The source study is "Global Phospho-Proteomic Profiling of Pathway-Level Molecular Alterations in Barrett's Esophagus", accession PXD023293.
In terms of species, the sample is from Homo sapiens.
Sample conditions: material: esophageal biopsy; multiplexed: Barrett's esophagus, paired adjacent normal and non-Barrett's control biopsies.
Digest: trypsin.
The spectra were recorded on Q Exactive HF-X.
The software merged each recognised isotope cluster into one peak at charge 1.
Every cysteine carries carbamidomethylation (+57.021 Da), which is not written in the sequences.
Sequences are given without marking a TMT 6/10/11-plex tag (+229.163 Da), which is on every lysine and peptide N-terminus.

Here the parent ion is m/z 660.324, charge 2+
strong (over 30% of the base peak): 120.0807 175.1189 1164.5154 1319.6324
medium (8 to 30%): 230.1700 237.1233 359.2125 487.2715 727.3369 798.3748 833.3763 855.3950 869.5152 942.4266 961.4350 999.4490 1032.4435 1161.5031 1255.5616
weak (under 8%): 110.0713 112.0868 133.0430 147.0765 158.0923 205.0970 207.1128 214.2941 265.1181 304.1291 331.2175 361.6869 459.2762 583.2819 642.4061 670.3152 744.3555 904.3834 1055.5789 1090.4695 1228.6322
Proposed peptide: EQPCCAGLR, confident
Mods: only the fixed ones
Formula: C50[13C]4H91N16[15N]O17S2
Neutral mass: 1318.633 Da
Order taken from the database: P3-C4, A6-G7
Assignments: 112.0868 is immonium R-17, 133.0430 is immonium C(cam), 158.0923 is y1-17, 175.1189 is y1, 230.1700 is tag ion, 331.2175 is a1, 359.2125 is b1, 459.2762 is a2, 487.2715 is b2, 744.3555 is b4, 833.3763 is y7, 904.3834 is b5, 961.4350 is y8, 1032.4435 is b7, 1319.6324 is precursor